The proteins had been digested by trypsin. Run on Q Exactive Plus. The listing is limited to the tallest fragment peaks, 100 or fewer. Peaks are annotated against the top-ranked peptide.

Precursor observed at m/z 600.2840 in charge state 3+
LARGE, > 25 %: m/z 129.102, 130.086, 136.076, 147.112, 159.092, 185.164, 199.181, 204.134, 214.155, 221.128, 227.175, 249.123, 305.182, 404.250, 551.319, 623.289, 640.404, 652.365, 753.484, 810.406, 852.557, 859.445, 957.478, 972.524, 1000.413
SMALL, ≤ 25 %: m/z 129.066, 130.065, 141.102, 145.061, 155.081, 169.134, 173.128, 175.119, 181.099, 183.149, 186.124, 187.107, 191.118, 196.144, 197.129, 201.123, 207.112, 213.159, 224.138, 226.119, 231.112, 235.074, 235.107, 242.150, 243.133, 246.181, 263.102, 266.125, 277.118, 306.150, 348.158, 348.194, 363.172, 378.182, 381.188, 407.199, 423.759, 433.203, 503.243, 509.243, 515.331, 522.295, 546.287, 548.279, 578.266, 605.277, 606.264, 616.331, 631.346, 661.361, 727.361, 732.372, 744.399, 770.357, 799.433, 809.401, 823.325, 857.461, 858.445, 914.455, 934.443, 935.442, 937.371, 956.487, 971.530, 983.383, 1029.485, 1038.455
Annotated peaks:
129.10  y1-H2O
130.09  y1-NH3
145.06  b2
147.11  y1
186.12  y2-H2O
187.11  y2-NH3
204.13  y2
226.12  b3-H2O
305.18  y3
348.19  internal TFV
381.19  b4
404.25  y4
509.24  b5
551.32  y5
605.28  b6-H2O
606.26  b6-NH3
623.29  b6
652.37  y6
770.36  b7
799.43  y7
914.46  y8
983.38  b9-NH3
1000.41  b9
1029.49  y9
Peptide call: GSVHQNFDDFTFVTGK (prob. 99%)
Elemental formula: C81H115N21O26
Monoisotopic mass: 1797.8322 Da
Precursor mass error: -1.1 ppm
Intensity explained: 38%
Observed mass: 1797.830 Da